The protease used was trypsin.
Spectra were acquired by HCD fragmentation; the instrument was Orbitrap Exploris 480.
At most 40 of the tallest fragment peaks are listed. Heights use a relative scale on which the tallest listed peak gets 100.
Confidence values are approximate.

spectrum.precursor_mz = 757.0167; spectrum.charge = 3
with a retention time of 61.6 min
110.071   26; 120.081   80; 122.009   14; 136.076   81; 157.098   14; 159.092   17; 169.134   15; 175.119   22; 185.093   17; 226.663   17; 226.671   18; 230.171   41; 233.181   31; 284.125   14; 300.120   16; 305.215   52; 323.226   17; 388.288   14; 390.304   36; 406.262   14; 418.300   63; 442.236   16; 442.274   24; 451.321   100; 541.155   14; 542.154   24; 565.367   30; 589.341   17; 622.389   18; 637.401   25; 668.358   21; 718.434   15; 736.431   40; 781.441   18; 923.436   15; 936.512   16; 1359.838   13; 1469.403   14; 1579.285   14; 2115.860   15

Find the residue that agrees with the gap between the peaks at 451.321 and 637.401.
The two peaks differ by 186.080; this matches tryptophan (W), residue mass 186.079.

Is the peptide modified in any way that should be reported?
Yes, specifically a TMTpro tag on the N-terminus, oxidation on M5, methylthio (MMTS) blocking on C9 and a TMTpro tag on K14.

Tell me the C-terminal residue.
Lysine [K].

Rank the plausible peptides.
(tmtpro)-LFGNM(ox)EGDC(mmts)PSDWK(tmtpro)
Probability: 0.99
Could also be: none found

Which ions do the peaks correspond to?
m/z 451.321: y1
m/z 120.081: immonium F
m/z 418.300: b1
m/z 305.215: intact tag
m/z 736.431: b4
m/z 390.304: a1
m/z 565.367: b2
m/z 637.401: y2
m/z 622.389: b3
m/z 159.092: immonium W
m/z 185.093: PS internal
m/z 936.512: y5
m/z 300.120: PSD internal
m/z 157.098: PS-CO internal

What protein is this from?
Transferrin receptor protein 1 (TFRC, P02786), residues 345 to 358.

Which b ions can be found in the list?
b1, b2, b3 and b4.